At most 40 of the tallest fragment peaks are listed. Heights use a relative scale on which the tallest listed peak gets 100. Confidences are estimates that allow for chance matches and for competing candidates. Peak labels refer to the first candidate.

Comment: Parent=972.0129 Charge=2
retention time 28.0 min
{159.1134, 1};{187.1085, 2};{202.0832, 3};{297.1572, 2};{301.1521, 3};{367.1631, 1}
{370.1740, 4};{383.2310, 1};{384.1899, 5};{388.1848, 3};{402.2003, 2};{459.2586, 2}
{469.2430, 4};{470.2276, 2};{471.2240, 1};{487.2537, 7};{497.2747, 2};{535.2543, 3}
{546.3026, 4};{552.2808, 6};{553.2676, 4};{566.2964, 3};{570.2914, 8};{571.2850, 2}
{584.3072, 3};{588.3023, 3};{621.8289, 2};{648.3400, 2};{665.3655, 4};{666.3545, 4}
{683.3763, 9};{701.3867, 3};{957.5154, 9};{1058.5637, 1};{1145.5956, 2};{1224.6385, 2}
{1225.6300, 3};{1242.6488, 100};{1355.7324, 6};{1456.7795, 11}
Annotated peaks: a2 = 159.1134, b2 = 187.1085, internal SN = 202.0832, internal VSN = 301.1521, b4-H2O = 370.1740, b4 = 388.1848, internal SNVT = 402.2003, a5 = 459.2586, b5-H2O = 469.2430, b5-NH3 = 470.2276, b5 = 487.2537, y5 = 546.3026, b6-H2O = 570.2914, b6 = 588.3023, y12++ = 621.8289, b7-H2O = 683.3763, b7 = 701.3867, y9 = 957.5154, y10 = 1058.5637, y11 = 1145.5956, y12-H2O = 1224.6385, y12-NH3 = 1225.6300, y12 = 1242.6488, y13 = 1355.7324, y14 = 1456.7795
Interpretation: SVSNVTIPSTPQSVGVNTR
Chance of being right: 99%
Modifications: none; Theoretical neutral mass: 1942.0120 Da; Mass error: -0.4 ppm; Share of listed intensity explained: 82%; Bond coverage: 9 of 18; From protein: Histone-lysine N-methyltransferase SETD5 (SETD5, Q9C0A6); Neutral mass: 1942.011 Da; Cleavage: one end was not made by the enzyme; Order not shown by the fragments: S1-V2, S3-N4, P11-V14, G15-R19

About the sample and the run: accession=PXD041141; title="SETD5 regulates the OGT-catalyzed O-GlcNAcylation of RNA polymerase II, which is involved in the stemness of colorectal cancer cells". This one is from Homo sapiens. The study asks how SETD5 drives stemness of colorectal cancer cells and whether it mediates OGT-catalyzed O-GlcNAcylation of RNA polymerase II. For mass spectrometry, Flag-tagged SETD5 was expressed in HEK293T cells together with OGT under OGA inhibitor (Thiamet-G) treatment, immunoprecipitated, and gel-digested to map its O-GlcNAcylation sites. Sample conditions: strain: HEK293T; material: cells, anti-FLAG immunoprecipitate (SETD5 gel band); genotype: Flag-SETD5 and OGT overexpression; treatment: Thiamet-G (OGA inhibitor); extract: anti-FLAG immunoprecipitation, in-gel tryptic digest. Digestion: trypsin. Fragmentation was carried out by HCD, with Orbitrap Fusion Lumos as the instrument.